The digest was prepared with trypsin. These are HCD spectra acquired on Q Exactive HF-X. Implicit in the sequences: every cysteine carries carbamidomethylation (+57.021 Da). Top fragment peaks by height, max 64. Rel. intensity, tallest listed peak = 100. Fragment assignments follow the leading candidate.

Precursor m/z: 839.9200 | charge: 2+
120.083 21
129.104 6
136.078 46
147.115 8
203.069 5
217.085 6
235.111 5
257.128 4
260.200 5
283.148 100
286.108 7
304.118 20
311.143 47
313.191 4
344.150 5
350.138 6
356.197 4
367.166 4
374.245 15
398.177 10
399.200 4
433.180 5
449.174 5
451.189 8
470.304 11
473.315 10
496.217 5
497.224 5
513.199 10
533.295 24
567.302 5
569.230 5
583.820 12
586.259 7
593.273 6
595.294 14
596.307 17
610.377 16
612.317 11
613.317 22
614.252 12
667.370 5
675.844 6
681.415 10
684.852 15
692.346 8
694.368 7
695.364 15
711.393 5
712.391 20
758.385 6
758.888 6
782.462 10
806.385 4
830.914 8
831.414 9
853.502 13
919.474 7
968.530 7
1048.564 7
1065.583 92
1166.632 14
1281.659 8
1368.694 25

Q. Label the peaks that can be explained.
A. 283.15 is a2, 1065.58 is y10, 311.14 is b2, 136.08 is Imm-Y, 1368.69 is y13, 533.30 is y10 2+, 120.08 is Imm-F, 304.12 is int SDT, 610.38 is y5, 684.85 is y13 2+, 374.25 is y3, 1166.63 is y11, 853.50 is y8, 583.82 is y11 2+, 614.25 is b5, 681.42 is y6, 782.46 is y7, 473.32 is y4, 398.18 is b3, 831.41 is precursor-H2O 2+ iso1, 147.12 is y1, 451.19 is int FSDT, 830.91 is precursor-H2O 2+, 1281.66 is y12, 586.26 is a5, 968.53 is y9, 1048.56 is y10-NH3, 286.11 is int SDT-H2O, 350.14 is int FSD, 217.09 is int DT, 593.27 is int PDATAH, 129.10 is y1-H2O, 758.89 is y14 2+ iso1, 758.39 is y14 2+, 675.84 is y13-H2O 2+, 235.11 is int FS, 260.20 is y2, 203.07 is int SD

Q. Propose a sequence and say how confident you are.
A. YFSDTPDATAHVNLK, probability 99%

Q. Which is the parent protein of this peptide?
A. Ribosome hibernation promoting factor (raiA, A0A2R7ZYR9, Carnobacterium divergens), residues 31 to 45.

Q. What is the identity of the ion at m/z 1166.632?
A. The identity of the m/z 1166.632 peak is y11: the last 11 residues (TPDATAHVNLK), charge 1+.